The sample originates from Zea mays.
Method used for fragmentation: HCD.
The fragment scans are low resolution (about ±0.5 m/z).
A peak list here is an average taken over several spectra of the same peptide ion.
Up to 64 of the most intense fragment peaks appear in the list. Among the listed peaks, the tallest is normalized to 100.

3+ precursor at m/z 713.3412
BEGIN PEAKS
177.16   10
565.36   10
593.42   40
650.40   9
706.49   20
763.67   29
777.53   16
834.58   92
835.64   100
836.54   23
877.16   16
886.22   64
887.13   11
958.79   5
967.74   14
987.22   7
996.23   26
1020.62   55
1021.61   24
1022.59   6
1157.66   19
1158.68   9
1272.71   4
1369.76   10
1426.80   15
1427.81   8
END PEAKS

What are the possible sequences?
FGYTGSVGPDHWGALSPSFR (prob. 99%)

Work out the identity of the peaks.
[(593.42, "y5"), (706.49, "y6"), (777.53, "y7"), (834.58, "y8"), (1020.62, "y9"), (1157.66, "y10"), (1272.71, "y11"), (1369.76, "y12"), (1426.80, "y13"), (763.67, "y14 2+"), (835.64, "y16 2+"), (886.22, "y17 2+"), (967.74, "y18 2+"), (996.23, "y19 2+"), (877.16, "y17-H2O 2+"), (958.79, "y18-H2O 2+"), (987.22, "y19-H2O 2+"), (177.16, "a2"), (1021.61, "y9 isotope"), (1158.68, "y10 isotope"), (1427.81, "y13 isotope")]

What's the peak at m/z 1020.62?
The peak at m/z 1020.62 is the ion y9, which here means the last 9 residues (WGALSPSFR), charge 1+.

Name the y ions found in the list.
y5, y6, y7, y8, y9, y10, y11, y12, y13, y14, y16, y17, y18 and y19.

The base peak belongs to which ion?
m/z 835.64, ion y16 2+, the last 16 residues (GSVGPDHWGALSPSFR), charge 2+.